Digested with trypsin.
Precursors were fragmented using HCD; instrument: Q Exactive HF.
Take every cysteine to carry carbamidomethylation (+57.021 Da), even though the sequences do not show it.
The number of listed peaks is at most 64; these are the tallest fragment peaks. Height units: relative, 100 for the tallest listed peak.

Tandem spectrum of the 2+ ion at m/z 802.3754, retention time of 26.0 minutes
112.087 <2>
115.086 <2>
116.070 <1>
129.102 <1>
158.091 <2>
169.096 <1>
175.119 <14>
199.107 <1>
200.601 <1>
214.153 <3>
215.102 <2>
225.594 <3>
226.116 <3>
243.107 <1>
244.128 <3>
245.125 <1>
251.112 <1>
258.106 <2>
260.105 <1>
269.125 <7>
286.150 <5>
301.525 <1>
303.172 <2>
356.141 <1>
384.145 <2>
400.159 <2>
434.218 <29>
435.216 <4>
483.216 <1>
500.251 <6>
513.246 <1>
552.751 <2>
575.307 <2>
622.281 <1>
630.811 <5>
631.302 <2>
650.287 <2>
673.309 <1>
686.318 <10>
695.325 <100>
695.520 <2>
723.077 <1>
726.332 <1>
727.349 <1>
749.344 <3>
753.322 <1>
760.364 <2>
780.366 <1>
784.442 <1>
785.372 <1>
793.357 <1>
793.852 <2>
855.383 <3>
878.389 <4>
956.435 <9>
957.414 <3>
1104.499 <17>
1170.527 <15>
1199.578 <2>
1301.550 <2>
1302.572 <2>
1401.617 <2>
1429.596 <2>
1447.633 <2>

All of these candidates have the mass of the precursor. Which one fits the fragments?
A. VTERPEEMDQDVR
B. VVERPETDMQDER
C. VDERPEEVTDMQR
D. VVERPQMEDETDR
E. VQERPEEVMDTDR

The peptide is VDERPEEVTDMQR (C). Matched b and y ion counts: 1 for A, 1 for B, 15 for C, 1 for D and 1 for E.

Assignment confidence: 99%
Fragment ions:
112.087,imm. R-NH3
158.091,y1-NH3
175.119,y1
215.102,b2
260.105,int MQ
286.150,y2-NH3
303.172,y2
434.218,y3
483.216,b4-NH3
500.251,b4
552.751,y9 2+
622.281,y10-NH3 2+
630.811,y10 2+
650.287,y5
686.318,y11-H2O 2+
695.325,y11 2+
726.332,b6
793.357,precursor-H2O 2+
793.852,precursor-NH3 2+
855.383,b7
878.389,y7
1104.499,y9
1170.527,b10
1301.550,b11